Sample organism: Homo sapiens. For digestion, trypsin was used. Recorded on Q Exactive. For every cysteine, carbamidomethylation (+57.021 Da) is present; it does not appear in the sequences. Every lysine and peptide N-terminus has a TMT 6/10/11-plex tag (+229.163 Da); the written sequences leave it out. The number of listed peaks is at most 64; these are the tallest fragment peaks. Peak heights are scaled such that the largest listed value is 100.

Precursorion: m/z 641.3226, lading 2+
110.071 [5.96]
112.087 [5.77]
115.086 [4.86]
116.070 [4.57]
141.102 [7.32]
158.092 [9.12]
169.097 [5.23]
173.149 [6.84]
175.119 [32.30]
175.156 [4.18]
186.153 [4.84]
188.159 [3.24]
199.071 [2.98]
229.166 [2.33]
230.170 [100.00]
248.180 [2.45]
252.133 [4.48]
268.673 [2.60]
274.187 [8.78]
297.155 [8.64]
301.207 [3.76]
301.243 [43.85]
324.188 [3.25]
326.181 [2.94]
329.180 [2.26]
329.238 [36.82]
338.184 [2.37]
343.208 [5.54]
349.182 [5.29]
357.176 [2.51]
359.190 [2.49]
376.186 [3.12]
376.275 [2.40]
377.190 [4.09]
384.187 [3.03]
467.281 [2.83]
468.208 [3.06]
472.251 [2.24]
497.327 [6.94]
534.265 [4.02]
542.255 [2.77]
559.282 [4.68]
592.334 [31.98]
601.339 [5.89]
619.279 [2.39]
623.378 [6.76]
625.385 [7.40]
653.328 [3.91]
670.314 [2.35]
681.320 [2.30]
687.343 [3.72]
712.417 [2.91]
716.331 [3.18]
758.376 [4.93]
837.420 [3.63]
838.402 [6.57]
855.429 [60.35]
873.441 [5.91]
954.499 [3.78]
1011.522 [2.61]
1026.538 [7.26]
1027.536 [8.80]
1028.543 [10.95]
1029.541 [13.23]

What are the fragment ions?
y_1 +R	175.12
y_2 +V	274.19
b_1 +V	329.24
b_3 +PA	497.33
b_4 +Q	625.39
b_5 +S	712.42
y_1-NH3	158.09
y_3-H3PO4	343.21
y_4-H3PO4	472.25
y_5-H3PO4	559.28
y_6-H3PO4	687.34
y_7-H3PO4	758.38
y_8-H3PO4	855.43
a_1	301.24
prec-H3PO4^2	592.33
int PA-CO	141.10
int PA	169.10
int PAQ	297.16
int PAQS	384.19
immonium R-NH3	112.09
whole tag	230.17

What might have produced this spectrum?
VPAQSES(+79.97)VR, 0.99